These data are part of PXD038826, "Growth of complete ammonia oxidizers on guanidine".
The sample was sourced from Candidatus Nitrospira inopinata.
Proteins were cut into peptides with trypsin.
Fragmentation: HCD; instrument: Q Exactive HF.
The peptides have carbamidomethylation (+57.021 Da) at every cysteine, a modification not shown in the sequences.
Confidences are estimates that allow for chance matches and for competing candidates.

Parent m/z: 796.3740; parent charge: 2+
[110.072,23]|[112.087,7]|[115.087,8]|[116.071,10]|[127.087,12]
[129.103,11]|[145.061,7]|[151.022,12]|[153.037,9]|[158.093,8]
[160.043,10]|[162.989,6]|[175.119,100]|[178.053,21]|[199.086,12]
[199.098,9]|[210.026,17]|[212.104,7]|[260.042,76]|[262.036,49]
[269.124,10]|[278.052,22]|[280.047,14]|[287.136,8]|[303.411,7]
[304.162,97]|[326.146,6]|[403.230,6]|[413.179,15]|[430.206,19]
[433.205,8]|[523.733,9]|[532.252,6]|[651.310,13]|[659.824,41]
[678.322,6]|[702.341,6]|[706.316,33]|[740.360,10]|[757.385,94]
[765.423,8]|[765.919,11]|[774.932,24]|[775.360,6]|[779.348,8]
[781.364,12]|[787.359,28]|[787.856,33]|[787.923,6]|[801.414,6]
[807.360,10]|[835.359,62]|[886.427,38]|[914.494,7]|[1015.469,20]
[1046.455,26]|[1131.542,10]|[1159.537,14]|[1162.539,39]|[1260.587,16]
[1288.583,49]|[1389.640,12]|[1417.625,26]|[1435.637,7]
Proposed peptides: {"SGERFEEPNLEER": 0.99}
Mods: none
Chemical formula: C66H102N20O26
Protein: Elongation factor P (efp, A0A0S4KTS0)
Protein positions: 56-68
Protein's organism: Candidatus Nitrospira
Measured neutral mass: 1590.733 Da
Stretches of unproven order: S1-G2, P8-N9
Peak annotations:
imm(R-NH3)	112.087
b2	145.061
y1-NH3	158.093
y1	175.119
int PN	212.104
y2-NH3	287.136
y2	304.162
b4-NH3	413.179
b4	430.206
y3	433.205
b9 2+	523.733
y10-NH3 2+	651.310
y10 2+	659.824
a6	678.322
b6	706.316
y6-NH3	740.360
y6	757.385
precursor-NH3 2+	787.856
a7	807.360
b7	835.359
y7	886.427
y8	1015.469
b9	1046.455
a10	1131.542
b10	1159.537
y9	1162.539
a11	1260.587
b11	1288.583
b12	1417.625